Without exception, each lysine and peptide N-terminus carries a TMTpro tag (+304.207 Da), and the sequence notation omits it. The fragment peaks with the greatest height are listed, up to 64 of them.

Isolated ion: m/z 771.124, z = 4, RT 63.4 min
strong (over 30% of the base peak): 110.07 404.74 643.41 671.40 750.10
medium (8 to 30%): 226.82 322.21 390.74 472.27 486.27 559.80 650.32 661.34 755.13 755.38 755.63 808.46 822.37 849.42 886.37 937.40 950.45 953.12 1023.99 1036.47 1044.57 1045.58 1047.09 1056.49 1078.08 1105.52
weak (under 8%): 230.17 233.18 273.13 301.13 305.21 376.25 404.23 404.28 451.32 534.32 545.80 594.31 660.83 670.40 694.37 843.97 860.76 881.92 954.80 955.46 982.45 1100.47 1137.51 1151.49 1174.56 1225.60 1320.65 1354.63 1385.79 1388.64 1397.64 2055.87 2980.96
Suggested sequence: VD[Dehydrated]GLHYFSDNKDVDGDQTYM[Oxidation]R - low, 40%
Observed mass: 3080.467 Da
What each peak is: b_4 (671.40); b_5^2 (404.74); Imm-H (110.07); a_4 (643.41); b_6^2 (486.27); y_7-CH4SO (822.37); y_14-CH4SO^2 (950.45); parent-CH4SO^4 M+1 (755.38); y_5-CH4SO (650.32); y_16-CH4SO^2 (1105.52); parent-CH4SO^4 M+2 (755.63); b_5 (808.46); b_7^2 (559.80); parent-CH4SO^4 (755.13); y_7 (886.37); b_12^3 (661.34); y_8-CH4SO (937.40); y_9-CH4SO (1036.47); y_14^2 (982.45); b_9^2 (660.83); y_10-CH4SO (1151.49); whole tag (305.21); b_1 (404.28); b_13^3 (694.37); y_9 (1100.47); y_16^2 (1137.51); internal HY-CO (273.13); b_8-H2O^2 (594.31); internal HY (301.13); b_9 (1320.65)

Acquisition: Protein cleavage by trypsin. Tandem mass spectra were obtained on Orbitrap Fusion Lumos.